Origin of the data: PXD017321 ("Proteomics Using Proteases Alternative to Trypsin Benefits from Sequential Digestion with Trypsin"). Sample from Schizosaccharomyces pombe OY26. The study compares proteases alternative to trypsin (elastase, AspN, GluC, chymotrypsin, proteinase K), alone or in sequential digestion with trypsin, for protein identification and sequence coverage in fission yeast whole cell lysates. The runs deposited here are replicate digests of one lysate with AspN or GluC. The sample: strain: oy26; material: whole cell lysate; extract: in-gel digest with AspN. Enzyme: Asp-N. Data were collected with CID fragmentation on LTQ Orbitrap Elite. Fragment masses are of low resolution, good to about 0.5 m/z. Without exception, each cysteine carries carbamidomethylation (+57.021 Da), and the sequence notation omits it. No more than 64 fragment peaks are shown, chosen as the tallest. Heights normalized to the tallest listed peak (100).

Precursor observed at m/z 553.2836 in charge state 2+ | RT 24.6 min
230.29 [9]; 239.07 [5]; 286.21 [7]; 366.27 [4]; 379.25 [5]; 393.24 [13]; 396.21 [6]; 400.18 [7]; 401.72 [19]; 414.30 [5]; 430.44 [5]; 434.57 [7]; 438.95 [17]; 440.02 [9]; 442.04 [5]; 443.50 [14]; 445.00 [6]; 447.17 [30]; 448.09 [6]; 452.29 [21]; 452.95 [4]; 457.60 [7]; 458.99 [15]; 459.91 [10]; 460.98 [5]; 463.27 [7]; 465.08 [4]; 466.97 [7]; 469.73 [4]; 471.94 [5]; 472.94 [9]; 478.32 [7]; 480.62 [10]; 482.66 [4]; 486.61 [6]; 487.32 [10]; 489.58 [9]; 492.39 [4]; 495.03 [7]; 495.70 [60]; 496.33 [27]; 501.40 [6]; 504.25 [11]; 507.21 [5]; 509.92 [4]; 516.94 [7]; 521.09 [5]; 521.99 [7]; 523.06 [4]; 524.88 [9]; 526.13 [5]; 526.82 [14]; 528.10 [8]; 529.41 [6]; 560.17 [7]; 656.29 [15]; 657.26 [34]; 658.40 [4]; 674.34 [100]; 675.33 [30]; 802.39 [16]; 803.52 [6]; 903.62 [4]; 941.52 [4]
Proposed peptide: DSTKQVRGSQ [confident, 99%]
Mods: none; Monoisotopic mass: 1104.5523 Da; Explained intensity: 50%; Backbone bonds with an ion: 6 of 9; From protein: Putative glycine--tRNA ligase (grs1, Q10179); Residues: 611-620; Order not shown by the fragments: R7-Q10
Identified fragments:
  286.21 b3-H2O
  401.72 y7 2+
  414.30 b4-H2O
  447.17 y4
  448.09 y4 isotope
  452.29 y8 2+
  495.70 y9 2+
  560.17 b5
  656.29 y6-H2O
  657.26 y6-NH3
  658.40 y6-NH3 isotope
  674.34 y6
  675.33 y6 isotope
  802.39 y7
  803.52 y7 isotope
  941.52 b9-H2O